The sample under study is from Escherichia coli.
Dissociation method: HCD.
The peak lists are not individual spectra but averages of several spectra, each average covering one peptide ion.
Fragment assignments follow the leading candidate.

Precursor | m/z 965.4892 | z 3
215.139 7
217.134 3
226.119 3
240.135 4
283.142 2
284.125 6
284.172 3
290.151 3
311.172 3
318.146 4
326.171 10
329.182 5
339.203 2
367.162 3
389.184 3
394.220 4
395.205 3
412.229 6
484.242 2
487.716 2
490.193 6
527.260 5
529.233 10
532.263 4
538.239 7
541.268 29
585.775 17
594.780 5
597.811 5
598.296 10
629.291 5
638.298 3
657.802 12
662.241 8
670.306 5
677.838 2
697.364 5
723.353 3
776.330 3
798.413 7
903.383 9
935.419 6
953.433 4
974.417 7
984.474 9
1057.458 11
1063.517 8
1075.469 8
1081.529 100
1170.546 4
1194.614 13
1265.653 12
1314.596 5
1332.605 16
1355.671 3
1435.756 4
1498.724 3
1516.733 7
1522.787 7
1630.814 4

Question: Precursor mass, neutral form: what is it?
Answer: 2893.446 Da, calculated as (m/z − 1.00728) × 3.

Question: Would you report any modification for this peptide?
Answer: No.

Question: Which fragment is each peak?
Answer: 284.172 y2 | 412.229 y3 | 527.260 y4 | 598.296 y5 | 697.364 y6 | 798.413 y7 | 984.474 y9 | 1081.529 y10 | 541.268 y10(2+) | 1194.614 y11 | 597.811 y11(2+) | 1265.653 y12 | 1435.756 y14 | 1522.787 y15 | 1355.671 y27(2+) | 339.203 b4 | 1516.733 b16 | 394.220 y3-H2O | 395.205 y3-NH3 | 1063.517 y10-H2O | 532.263 y10-H2O(2+) | 1498.724 b16-H2O | 215.139 int(TI) | 284.125 int(PGE) | 318.146 int(PGY) | 329.182 int(SGLA) | 484.242 int(PGETV) | 490.193 int(PGYGD)

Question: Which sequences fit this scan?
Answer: ALPGYGDGDIQATISGLALPGETVADQHK - 99%

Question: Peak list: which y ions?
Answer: y2, y3, y4, y5, y6, y7, y9, y10, y11, y12, y14, y15 and y27.

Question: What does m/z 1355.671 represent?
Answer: That peak, m/z 1355.671, is y27(2+): the last 27 residues (PGYGDGDIQATISGLALPGETVADQHK), charge 2+.

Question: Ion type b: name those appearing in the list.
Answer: b4 and b16.